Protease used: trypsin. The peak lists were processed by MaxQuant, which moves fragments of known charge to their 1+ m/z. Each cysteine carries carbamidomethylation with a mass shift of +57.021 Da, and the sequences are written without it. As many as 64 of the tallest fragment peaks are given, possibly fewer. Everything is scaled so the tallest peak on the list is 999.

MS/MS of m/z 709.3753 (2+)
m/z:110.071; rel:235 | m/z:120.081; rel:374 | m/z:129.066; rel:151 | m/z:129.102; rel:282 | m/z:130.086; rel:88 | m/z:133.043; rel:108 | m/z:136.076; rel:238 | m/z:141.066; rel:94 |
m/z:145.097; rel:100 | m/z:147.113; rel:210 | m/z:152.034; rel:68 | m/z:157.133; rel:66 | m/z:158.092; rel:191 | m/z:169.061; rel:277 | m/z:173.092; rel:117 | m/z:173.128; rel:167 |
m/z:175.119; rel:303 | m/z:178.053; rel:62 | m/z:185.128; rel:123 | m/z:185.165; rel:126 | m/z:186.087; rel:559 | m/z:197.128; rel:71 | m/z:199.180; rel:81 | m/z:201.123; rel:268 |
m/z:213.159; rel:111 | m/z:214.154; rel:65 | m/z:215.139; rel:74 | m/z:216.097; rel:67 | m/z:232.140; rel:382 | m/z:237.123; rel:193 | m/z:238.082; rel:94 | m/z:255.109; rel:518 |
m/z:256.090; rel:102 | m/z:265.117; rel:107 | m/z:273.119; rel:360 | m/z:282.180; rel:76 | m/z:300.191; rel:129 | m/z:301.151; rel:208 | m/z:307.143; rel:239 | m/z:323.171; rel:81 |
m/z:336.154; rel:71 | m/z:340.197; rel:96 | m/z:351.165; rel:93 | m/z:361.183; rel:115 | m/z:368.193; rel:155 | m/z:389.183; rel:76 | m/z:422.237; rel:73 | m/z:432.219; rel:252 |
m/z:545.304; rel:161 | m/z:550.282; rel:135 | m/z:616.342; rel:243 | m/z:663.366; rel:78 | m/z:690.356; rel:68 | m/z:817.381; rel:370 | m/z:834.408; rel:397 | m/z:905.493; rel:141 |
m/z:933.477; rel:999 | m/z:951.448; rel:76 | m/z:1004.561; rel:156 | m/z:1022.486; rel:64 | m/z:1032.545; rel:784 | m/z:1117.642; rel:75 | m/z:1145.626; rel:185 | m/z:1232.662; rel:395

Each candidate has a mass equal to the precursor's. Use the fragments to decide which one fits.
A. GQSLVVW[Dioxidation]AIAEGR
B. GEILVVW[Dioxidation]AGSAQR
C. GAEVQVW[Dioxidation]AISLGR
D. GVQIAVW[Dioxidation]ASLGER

A
Matching b and y ions: 13 for A, 2 for B, 3 for C and 2 for D.

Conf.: 0.90
Peak labels:
  175.119 y1+
  232.140 y2+
  361.183 y3+
  432.219 y4+
  545.304 y5+
  616.342 y6+
  834.408 y7+
  933.477 y8+
  1032.545 y9+
  1145.626 y10+
  1232.662 y11+
  186.087 b2+
  273.119 b3+
  817.381 y7-NH3+
  169.061 b2-NH3+
  255.109 b3-H2O+
  256.090 b3-NH3+
  368.193 b4-H2O+
  158.092 a2+
  157.133 int AI-CO
  173.128 int SL-CO
  185.128 int AI
  185.165 int LV-CO
  201.123 int SL
  213.159 int LV
  216.097 int QS
  282.180 int SLV-H2O
  300.191 int SLV
  389.183 int VW[Dioxidation]A